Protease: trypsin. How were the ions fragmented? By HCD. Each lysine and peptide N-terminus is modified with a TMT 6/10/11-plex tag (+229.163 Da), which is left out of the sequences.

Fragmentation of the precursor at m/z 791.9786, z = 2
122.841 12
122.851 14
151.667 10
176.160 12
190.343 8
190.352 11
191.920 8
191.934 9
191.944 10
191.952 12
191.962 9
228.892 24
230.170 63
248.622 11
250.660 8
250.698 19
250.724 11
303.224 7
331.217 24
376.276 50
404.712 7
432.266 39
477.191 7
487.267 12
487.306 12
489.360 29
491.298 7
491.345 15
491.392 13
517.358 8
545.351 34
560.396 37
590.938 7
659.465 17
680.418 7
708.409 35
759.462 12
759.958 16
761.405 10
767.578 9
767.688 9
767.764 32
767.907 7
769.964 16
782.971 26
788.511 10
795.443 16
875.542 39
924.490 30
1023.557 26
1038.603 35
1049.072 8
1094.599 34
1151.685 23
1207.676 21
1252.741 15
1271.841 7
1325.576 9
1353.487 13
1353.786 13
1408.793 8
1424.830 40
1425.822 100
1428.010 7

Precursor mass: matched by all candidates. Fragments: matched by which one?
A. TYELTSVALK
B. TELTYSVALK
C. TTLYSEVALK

Final answer: C, TTLYSEVALK. b and y ions matched: 10 for A, 10 for B and 18 for C.

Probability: 99%
Labelled peaks: 376.276 = y1+ | 489.360 = y2+ | 560.396 = y3+ | 659.465 = y4+ | 788.511 = y5+ | 875.542 = y6+ | 1038.603 = y7+ | 1151.685 = y8+ | 1252.741 = y9+ | 331.217 = b1+ | 432.266 = b2+ | 545.351 = b3+ | 708.409 = b4+ | 795.443 = b5+ | 924.490 = b6+ | 1023.557 = b7+ | 1094.599 = b8+ | 1207.676 = b9+ | 303.224 = a1+ | 517.358 = a3+ | 680.418 = a4+ | 782.971 = precursor-H2O++ | 230.170 = cleaved tag